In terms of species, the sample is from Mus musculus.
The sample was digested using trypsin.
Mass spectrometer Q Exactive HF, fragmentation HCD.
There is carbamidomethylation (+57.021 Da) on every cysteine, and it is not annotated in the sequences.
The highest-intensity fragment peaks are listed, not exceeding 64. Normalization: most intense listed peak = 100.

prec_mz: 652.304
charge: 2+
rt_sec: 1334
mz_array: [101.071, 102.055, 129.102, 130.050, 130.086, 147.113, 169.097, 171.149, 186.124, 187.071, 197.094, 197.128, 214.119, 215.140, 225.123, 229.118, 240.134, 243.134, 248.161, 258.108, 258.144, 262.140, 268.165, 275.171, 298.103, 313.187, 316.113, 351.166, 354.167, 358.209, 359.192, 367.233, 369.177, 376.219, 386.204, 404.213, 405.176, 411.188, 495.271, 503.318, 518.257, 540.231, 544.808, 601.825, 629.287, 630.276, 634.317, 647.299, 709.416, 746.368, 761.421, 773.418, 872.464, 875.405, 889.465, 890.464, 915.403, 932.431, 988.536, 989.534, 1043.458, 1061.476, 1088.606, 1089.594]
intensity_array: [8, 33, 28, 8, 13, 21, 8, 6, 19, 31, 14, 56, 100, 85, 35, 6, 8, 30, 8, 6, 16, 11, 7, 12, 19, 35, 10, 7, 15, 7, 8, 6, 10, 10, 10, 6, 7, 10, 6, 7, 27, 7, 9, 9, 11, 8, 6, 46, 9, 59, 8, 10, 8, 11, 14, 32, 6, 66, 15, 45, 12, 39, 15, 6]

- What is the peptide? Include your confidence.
  * ELEGEVENEQK: 0.99

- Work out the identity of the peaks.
  147.113	y1
275.171	y2
404.213	y3
518.257	y4
647.299	y5
746.368	y6
875.405	y7
932.431	y8
1061.476	y9
243.134	b2
129.102	y1-H2O
130.086	y1-NH3
258.144	y2-NH3
386.204	y3-H2O
629.287	y5-H2O
630.276	y5-NH3
915.403	y8-NH3
1043.458	y9-H2O
225.123	b2-H2O
354.167	b3-H2O
411.188	b4-H2O
540.231	b5-H2O
102.055	a1
215.140	a2
187.071	int. EG
229.118	int. EV
258.108	int. EQ
298.103	int. EGE-H2O
316.113	int. EGE
101.071	Q immonium
Looks chimeric with: VNVVEQEKIDK (2+), giving b2 214.119, y2 262.140, b3 313.187, y4 503.318, y7 889.465, y8 988.536